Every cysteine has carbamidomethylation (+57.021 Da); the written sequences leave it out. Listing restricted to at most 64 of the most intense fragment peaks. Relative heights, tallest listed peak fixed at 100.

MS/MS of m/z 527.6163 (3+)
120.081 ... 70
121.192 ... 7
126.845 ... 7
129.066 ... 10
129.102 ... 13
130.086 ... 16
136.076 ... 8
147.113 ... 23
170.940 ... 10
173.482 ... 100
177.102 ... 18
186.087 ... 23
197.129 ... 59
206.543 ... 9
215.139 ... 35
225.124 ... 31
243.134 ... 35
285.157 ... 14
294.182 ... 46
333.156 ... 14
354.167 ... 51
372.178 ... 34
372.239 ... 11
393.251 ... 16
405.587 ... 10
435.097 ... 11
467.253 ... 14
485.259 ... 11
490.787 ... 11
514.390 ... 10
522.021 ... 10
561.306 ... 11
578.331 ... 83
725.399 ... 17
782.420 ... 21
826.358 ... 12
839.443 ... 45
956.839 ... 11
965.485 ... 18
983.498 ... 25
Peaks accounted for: y1+ 147.11, y2+ 294.18, y3+ 393.25, y3++ 197.13, y5+ 578.33, y6+ 725.40, y7+ 782.42, y8+ 839.44, y10+ 983.50, b2+ 243.13, b3+ 372.18, b4+ 485.26, y1-H2O+ 129.10, y1-NH3+ 130.09, y5-NH3+ 561.31, y10-H2O+ 965.49, b2-H2O+ 225.12, b3-H2O+ 354.17, b4-H2O+ 467.25, a2+ 215.14, internal-GQ 186.09, internal-GQV 285.16, internal-FGQ 333.16, imm F 120.08
Proposed peptide: EIELIGSGGFGQVFK, probability 99%
Theoretical neutral mass: 1579.8246 Da; Explained intensity: 74%; Bond coverage: 11 of 14; Protein: Interferon-induced, double-stranded RNA-activated protein kinase (EIF2AK2, P19525); Protein positions: 269-283; Protein's organism: Homo sapiens; Measured neutral mass: 1579.827 Da

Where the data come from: Biological source: Homo sapiens. Experimental condition: strain: HEK293 (PKR suppressed); material: cells; time: 48 h after transfection; extract: GFP-Trap pull-down, tryptic digest. The peptides result from digestion with trypsin. Data acquired on Orbitrap Fusion.